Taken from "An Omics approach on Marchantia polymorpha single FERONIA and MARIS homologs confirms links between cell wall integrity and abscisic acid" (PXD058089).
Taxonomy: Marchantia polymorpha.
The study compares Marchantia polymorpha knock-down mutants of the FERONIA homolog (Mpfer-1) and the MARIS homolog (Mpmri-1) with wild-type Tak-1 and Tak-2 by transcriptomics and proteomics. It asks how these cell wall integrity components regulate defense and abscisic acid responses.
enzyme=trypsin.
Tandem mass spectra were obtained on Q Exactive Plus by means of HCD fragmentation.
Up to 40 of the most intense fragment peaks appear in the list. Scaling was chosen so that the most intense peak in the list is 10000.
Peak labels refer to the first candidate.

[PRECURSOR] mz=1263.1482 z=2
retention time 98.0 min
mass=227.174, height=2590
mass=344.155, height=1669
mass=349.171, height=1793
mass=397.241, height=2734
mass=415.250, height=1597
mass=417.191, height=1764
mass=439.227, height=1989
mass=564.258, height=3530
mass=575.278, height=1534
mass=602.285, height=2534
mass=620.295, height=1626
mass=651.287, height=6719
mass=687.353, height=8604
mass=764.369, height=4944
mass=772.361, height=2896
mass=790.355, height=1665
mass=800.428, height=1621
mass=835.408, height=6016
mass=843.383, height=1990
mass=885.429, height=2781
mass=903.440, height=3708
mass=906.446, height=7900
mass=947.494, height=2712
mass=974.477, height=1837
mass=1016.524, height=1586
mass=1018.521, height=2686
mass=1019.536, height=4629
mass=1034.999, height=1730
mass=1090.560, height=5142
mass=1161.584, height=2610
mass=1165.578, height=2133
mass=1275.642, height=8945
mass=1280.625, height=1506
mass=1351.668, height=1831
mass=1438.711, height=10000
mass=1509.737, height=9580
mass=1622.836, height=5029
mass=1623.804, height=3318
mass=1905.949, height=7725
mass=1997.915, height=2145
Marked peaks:
y3 349.171
y5 564.258
y6 651.287
y7 764.369
y8 835.408
y9 906.446
y10 1019.536
y11 1090.560
y12 1161.584
y13 1275.642
y14 1438.711
y15 1509.737
y16 1622.836
y19 1997.915
b2 227.174
b4 415.250
b8 903.440
b9 1016.524
b4-H2O 397.241
b8-H2O 885.429
int STLD 417.191
Proposed peptide: IISTLDEMLAYNAALAALSSQSDK (prob. 99%)
Modifications: none
Bonds covered: 16 of 23
From protein: Uncharacterized protein (AXG93_1712s1150, A0A176VYW6)
Position in protein: 382-405
Taxon: Marchantia polymorpha
Measured neutral mass: 2524.282 Da
Stretches of unproven order: S3-T4, D6-M8, S20-Q21, S22-K24